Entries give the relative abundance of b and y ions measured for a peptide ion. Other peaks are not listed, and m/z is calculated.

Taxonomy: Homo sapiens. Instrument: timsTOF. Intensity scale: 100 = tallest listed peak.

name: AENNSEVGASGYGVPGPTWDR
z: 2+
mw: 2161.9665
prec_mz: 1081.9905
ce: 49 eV
peaks:
- {mz: 984.490, intensity: 100, ion: "y9"}
- {mz: 290.146, intensity: 91, ion: "y2"}
- {mz: 744.316, intensity: 83, ion: "b7"}
- {mz: 1518.734, intensity: 81, ion: "y15"}
- {mz: 872.374, intensity: 71, ion: "b9"}
- {mz: 1204.575, intensity: 71, ion: "y11"}
- {mz: 645.247, intensity: 61, ion: "b6"}
- {mz: 1362.644, intensity: 56, ion: "y13"}
- {mz: 828.400, intensity: 47, ion: "y7"}
- {mz: 731.347, intensity: 45, ion: "y6"}
- {mz: 959.406, intensity: 45, ion: "b10"}
- {mz: 1291.607, intensity: 27, ion: "y12"}

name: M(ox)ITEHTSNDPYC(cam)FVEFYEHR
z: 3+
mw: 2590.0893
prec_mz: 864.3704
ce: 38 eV
peaks:
- {mz: 806.824, intensity: 100, ion: "b13²⁺"}
- {mz: 733.290, intensity: 98, ion: "b12²⁺"}
- {mz: 563.769, intensity: 89, ion: "y8²⁺"}
- {mz: 1050.947, intensity: 70, ion: "y16²⁺"}
- {mz: 604.284, intensity: 59, ion: "y4"}
- {mz: 653.274, intensity: 52, ion: "b11²⁺"}
- {mz: 643.785, intensity: 51, ion: "y9²⁺"}
- {mz: 880.395, intensity: 46, ion: "y6"}
- {mz: 751.352, intensity: 41, ion: "y5"}
- {mz: 1045.426, intensity: 38, ion: "b9"}
- {mz: 571.743, intensity: 29, ion: "b10²⁺"}
- {mz: 729.324, intensity: 24, ion: "b6"}
- {mz: 1126.532, intensity: 20, ion: "y8"}
- {mz: 979.463, intensity: 19, ion: "y7"}
- {mz: 1286.562, intensity: 17, ion: "y9"}
- {mz: 441.220, intensity: 8, ion: "y3"}
- {mz: 930.399, intensity: 8, ion: "b8"}

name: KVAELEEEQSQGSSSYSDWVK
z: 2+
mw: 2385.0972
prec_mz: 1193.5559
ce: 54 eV
peaks:
- {mz: 1115.500, intensity: 100, ion: "y10"}
- {mz: 541.334, intensity: 77, ion: "b5"}
- {mz: 670.377, intensity: 43, ion: "b6"}
- {mz: 432.261, intensity: 38, ion: "y3"}
- {mz: 634.320, intensity: 38, ion: "y5"}

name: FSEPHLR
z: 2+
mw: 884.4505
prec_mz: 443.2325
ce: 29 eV
peaks:
- {mz: 522.315, intensity: 100, ion: "y4"}
- {mz: 738.389, intensity: 99, ion: "y6"}
- {mz: 425.262, intensity: 58, ion: "y3"}
- {mz: 461.203, intensity: 49, ion: "b4"}
- {mz: 651.357, intensity: 48, ion: "y5"}
- {mz: 288.203, intensity: 37, ion: "y2"}

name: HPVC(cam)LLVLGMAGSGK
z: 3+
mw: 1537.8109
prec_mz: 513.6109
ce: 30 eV
peaks:
- {mz: 819.439, intensity: 100, ion: "y9"}
- {mz: 720.386, intensity: 99, ion: "b6"}
- {mz: 419.225, intensity: 96, ion: "y5"}
- {mz: 204.134, intensity: 95, ion: "y2"}
- {mz: 607.287, intensity: 89, ion: "y7"}
- {mz: 348.188, intensity: 61, ion: "y4"}
- {mz: 494.218, intensity: 50, ion: "b4"}
- {mz: 607.302, intensity: 47, ion: "b5"}
- {mz: 720.371, intensity: 46, ion: "y8"}
- {mz: 932.523, intensity: 46, ion: "y10"}
- {mz: 932.539, intensity: 45, ion: "b8"}
- {mz: 819.455, intensity: 41, ion: "b7"}
- {mz: 989.560, intensity: 19, ion: "b9"}
- {mz: 550.265, intensity: 14, ion: "y6"}

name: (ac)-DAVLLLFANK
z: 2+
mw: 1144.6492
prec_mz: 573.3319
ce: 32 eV
peaks:
- {mz: 705.429, intensity: 100, ion: "y6"}
- {mz: 441.234, intensity: 53, ion: "b4"}
- {mz: 818.513, intensity: 45, ion: "y7"}
- {mz: 592.345, intensity: 40, ion: "y5"}
- {mz: 885.508, intensity: 33, ion: "b8"}
- {mz: 479.261, intensity: 32, ion: "y4"}
- {mz: 917.582, intensity: 19, ion: "y8"}

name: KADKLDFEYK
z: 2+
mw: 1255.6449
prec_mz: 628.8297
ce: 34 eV
peaks:
- {mz: 1128.557, intensity: 100, ion: "y9"}
- {mz: 947.483, intensity: 85, ion: "b8"}
- {mz: 310.176, intensity: 76, ion: "y2"}
- {mz: 818.441, intensity: 71, ion: "b7"}
- {mz: 586.287, intensity: 58, ion: "y4"}
- {mz: 556.345, intensity: 57, ion: "b5"}
- {mz: 671.372, intensity: 57, ion: "b6"}
- {mz: 814.398, intensity: 55, ion: "y6"}
- {mz: 701.314, intensity: 48, ion: "y5"}
- {mz: 942.493, intensity: 39, ion: "y7"}

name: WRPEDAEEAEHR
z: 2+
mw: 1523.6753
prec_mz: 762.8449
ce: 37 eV
peaks:
- {mz: 1350.571, intensity: 100, ion: "b11"}
- {mz: 312.178, intensity: 84, ion: "y2"}
- {mz: 641.300, intensity: 75, ion: "y5"}
- {mz: 755.347, intensity: 73, ion: "b6"}
- {mz: 569.283, intensity: 55, ion: "b4"}
- {mz: 841.380, intensity: 43, ion: "y7"}
- {mz: 684.310, intensity: 40, ion: "b5"}
- {mz: 441.220, intensity: 39, ion: "y3"}
- {mz: 1085.449, intensity: 24, ion: "y9"}
- {mz: 1182.502, intensity: 12, ion: "y10"}

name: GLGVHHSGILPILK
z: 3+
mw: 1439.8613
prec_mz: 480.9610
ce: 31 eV
peaks:
- {mz: 344.680, intensity: 100, ion: "b7²⁺"}
- {mz: 557.840, intensity: 99, ion: "y10²⁺"}
- {mz: 635.885, intensity: 84, ion: "y12²⁺"}
- {mz: 373.191, intensity: 82, ion: "b8²⁺"}
- {mz: 470.334, intensity: 78, ion: "y4"}
- {mz: 260.197, intensity: 74, ion: "y2"}
- {mz: 745.374, intensity: 65, ion: "b8"}
- {mz: 858.458, intensity: 55, ion: "b9"}
- {mz: 464.262, intensity: 53, ion: "b5"}
- {mz: 840.555, intensity: 52, ion: "y8"}
- {mz: 292.213, intensity: 51, ion: "y5²⁺"}
- {mz: 688.353, intensity: 47, ion: "b7"}
- {mz: 971.542, intensity: 45, ion: "b10"}
- {mz: 373.281, intensity: 42, ion: "y3"}
- {mz: 486.275, intensity: 41, ion: "b10²⁺"}
- {mz: 753.523, intensity: 38, ion: "y7"}
- {mz: 977.614, intensity: 31, ion: "y9"}
- {mz: 583.418, intensity: 25, ion: "y5"}
- {mz: 601.320, intensity: 24, ion: "b6"}
- {mz: 1181.679, intensity: 23, ion: "b12"}

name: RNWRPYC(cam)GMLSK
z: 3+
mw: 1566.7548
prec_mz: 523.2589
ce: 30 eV
peaks:
- {mz: 611.274, intensity: 100, ion: "b9²⁺"}
- {mz: 437.228, intensity: 64, ion: "b6²⁺"}
- {mz: 545.754, intensity: 56, ion: "b8²⁺"}
- {mz: 667.816, intensity: 56, ion: "b10²⁺"}
- {mz: 711.332, intensity: 33, ion: "b11²⁺"}
- {mz: 234.145, intensity: 21, ion: "y2"}
- {mz: 535.291, intensity: 21, ion: "y5"}
- {mz: 457.231, intensity: 17, ion: "b3"}
- {mz: 695.321, intensity: 3, ion: "y6"}

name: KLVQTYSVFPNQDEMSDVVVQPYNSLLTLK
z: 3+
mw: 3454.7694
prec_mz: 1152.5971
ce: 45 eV
peaks:
- {mz: 1140.564, intensity: 100, ion: "b20²⁺"}
- {mz: 687.903, intensity: 84, ion: "y12²⁺"}
- {mz: 1091.030, intensity: 83, ion: "b19²⁺"}
- {mz: 638.369, intensity: 81, ion: "y11²⁺"}
- {mz: 524.805, intensity: 73, ion: "y9²⁺"}
- {mz: 1041.496, intensity: 72, ion: "b18²⁺"}
- {mz: 1195.599, intensity: 67, ion: "y21²⁺"}
- {mz: 991.962, intensity: 65, ion: "b17²⁺"}
- {mz: 733.424, intensity: 54, ion: "b6"}
- {mz: 674.445, intensity: 52, ion: "y6"}
- {mz: 820.456, intensity: 52, ion: "b7"}
- {mz: 1048.604, intensity: 49, ion: "y9"}
- {mz: 1334.652, intensity: 48, ion: "b23²⁺"}
- {mz: 1066.593, intensity: 40, ion: "b9"}
- {mz: 825.412, intensity: 34, ion: "b14²⁺"}
- {mz: 951.551, intensity: 30, ion: "y8"}
- {mz: 1275.731, intensity: 30, ion: "y11"}
- {mz: 1374.799, intensity: 29, ion: "y12"}
- {mz: 1176.662, intensity: 28, ion: "y10"}
- {mz: 788.488, intensity: 25, ion: "y7"}
- {mz: 1204.594, intensity: 22, ion: "b21²⁺"}
- {mz: 588.835, intensity: 21, ion: "y10²⁺"}
- {mz: 469.313, intensity: 21, ion: "b4"}
- {mz: 737.437, intensity: 21, ion: "y13²⁺"}
- {mz: 919.525, intensity: 7, ion: "b8"}

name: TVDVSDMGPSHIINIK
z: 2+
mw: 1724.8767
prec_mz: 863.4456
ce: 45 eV
peaks:
- {mz: 600.408, intensity: 100, ion: "y5"}
- {mz: 487.324, intensity: 72, ion: "y4"}
- {mz: 374.240, intensity: 65, ion: "y3"}
- {mz: 617.278, intensity: 63, ion: "b6"}
- {mz: 316.150, intensity: 52, ion: "b3"}
- {mz: 1109.614, intensity: 42, ion: "y10"}
- {mz: 978.573, intensity: 41, ion: "y9"}
- {mz: 1239.567, intensity: 33, ion: "b12"}
- {mz: 1311.673, intensity: 31, ion: "y12"}
- {mz: 921.552, intensity: 20, ion: "y8"}
- {mz: 1126.483, intensity: 12, ion: "b11"}
- {mz: 415.219, intensity: 9, ion: "b4"}

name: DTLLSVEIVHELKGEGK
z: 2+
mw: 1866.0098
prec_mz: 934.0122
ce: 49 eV
peaks:
- {mz: 390.198, intensity: 100, ion: "y4"}
- {mz: 760.420, intensity: 87, ion: "y7"}
- {mz: 330.166, intensity: 83, ion: "b3"}
- {mz: 443.250, intensity: 71, ion: "b4"}
- {mz: 631.377, intensity: 67, ion: "y6"}
- {mz: 1109.631, intensity: 55, ion: "y10"}
- {mz: 871.477, intensity: 52, ion: "b8"}
- {mz: 530.282, intensity: 51, ion: "b5"}
- {mz: 1424.774, intensity: 49, ion: "y13"}
- {mz: 897.479, intensity: 40, ion: "y8"}
- {mz: 518.293, intensity: 38, ion: "y5"}
- {mz: 758.393, intensity: 37, ion: "b7"}
- {mz: 996.547, intensity: 29, ion: "y9"}
- {mz: 1238.674, intensity: 26, ion: "y11"}
- {mz: 1107.604, intensity: 25, ion: "b10"}
- {mz: 1337.742, intensity: 12, ion: "y12"}